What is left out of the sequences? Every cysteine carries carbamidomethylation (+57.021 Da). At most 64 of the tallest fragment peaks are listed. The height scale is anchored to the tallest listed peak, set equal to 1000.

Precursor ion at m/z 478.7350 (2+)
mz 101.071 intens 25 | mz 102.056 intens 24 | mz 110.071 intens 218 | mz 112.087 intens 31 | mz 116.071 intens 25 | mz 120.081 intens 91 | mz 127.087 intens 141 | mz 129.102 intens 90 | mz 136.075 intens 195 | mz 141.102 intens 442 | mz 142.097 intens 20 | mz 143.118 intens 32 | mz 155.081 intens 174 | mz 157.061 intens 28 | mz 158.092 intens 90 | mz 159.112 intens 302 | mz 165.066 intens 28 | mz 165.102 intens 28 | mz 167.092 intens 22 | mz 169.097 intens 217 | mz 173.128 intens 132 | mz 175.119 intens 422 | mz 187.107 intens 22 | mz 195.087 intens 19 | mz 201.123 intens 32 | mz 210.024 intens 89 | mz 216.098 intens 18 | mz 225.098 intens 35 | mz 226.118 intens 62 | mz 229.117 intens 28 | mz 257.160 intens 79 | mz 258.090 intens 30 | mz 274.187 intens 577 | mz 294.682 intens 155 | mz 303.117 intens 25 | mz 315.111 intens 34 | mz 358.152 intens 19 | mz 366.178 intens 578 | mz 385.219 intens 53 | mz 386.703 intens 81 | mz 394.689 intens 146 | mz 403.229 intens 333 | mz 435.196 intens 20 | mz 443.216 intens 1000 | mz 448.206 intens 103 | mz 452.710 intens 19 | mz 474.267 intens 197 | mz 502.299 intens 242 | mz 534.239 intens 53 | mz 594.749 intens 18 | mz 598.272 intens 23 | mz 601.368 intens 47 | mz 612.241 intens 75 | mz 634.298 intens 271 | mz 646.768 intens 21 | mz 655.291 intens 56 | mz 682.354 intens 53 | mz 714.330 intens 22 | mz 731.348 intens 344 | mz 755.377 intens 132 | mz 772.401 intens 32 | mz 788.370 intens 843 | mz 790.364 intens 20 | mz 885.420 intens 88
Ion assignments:
  175.12 y1
  274.19 y2
  403.23 y3
  474.27 y4
  634.30 y5
  731.35 y6
  366.18 y6^2+
  788.37 y7
  394.69 y7^2+
  885.42 y8
  443.22 y8^2+
  169.10 b2
  226.12 b3
  158.09 y1-NH3
  257.16 y2-NH3
  385.22 y3-H2O
  141.10 a2
  127.09 PG-CO internal
  155.08 PG internal
  201.12 EV-CO internal
  229.12 EV internal
  258.09 PC internal
  315.11 GPC internal
  612.24 PGPCAE internal
  102.06 immonium E
  112.09 immonium R-NH3
Peptide call: APGPCAEVR
Est. probability: 99%
Chemical formula: C39H65N13O13S; Calculated monoisotopic mass: 955.4546 Da; Matched intensity: 71%; From protein: CMT1A duplicated region transcript 15 protein (CDRT15, Q96T59); Residues: 88-96; Taxon: Homo sapiens; Order not fixed by the main ion series: none

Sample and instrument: Sample from Homo sapiens. The sample: material: ejaculated spermatozoa. Fragmentation was carried out by HCD.